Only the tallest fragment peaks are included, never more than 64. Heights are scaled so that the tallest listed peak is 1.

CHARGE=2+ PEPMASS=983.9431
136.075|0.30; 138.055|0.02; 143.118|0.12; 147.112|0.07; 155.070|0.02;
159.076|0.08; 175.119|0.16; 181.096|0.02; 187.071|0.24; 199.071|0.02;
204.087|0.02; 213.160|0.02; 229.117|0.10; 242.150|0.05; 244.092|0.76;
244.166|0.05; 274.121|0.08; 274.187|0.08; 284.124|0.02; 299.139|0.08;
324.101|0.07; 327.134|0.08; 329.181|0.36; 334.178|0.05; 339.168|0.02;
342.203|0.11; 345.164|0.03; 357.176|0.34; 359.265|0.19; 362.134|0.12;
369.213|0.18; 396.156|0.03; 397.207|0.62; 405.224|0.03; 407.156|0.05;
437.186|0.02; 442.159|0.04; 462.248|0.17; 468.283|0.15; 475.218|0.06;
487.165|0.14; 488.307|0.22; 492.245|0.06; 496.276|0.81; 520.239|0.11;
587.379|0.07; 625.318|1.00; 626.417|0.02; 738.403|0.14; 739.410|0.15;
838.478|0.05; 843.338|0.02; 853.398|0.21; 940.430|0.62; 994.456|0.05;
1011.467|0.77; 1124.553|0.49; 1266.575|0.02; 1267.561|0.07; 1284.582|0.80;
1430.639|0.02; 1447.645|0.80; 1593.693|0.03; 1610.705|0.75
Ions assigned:
136.075,Y immonium
159.076,a2+
175.119,y1+
187.071,b2+
242.150,internal AGI
244.092,b3+
274.121,internal C(+57.02)L
274.187,y2+
299.139,internal YY-CO
324.101,internal YC(+57.02)
327.134,internal YY
329.181,a4+
334.178,internal GIY
339.168,b4-H2O+
357.176,b4+
405.224,y3+
437.186,internal YC(+57.02)L
462.248,y4+
487.165,internal YYC(+57.02)
492.245,a5+
520.239,b5+
625.318,y5+
843.338,b7+
853.398,y7+
940.430,y8+
1011.467,y9+
1124.553,y10+
1266.575,y11-H2O+
1267.561,y11-NH3+
1284.582,y11+
1447.645,y12+
1593.693,y13-NH3+
1610.705,y13+
Suggested sequence: DAGIYYC(+57.02)LASNNYGMVR
Posterior probability: 99%
Chemical formula: C85H127N23O27S2 | Calculated monoisotopic mass: 1965.8713 Da | Explained intensity: 71% | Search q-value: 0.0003 | Taxon: Homo sapiens | Neutral mass: 1965.872 Da | Residues whose order the peaks leave open: D1-A2

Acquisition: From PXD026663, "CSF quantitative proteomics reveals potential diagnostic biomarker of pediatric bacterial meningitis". In terms of species, the sample is from Homo sapiens. Enzyme used for proteolysis: trypsin. Instrument: Q Exactive. These are deconvoluted peaks, so an ion of higher charge, the precursor included, can appear at its 1+ m/z.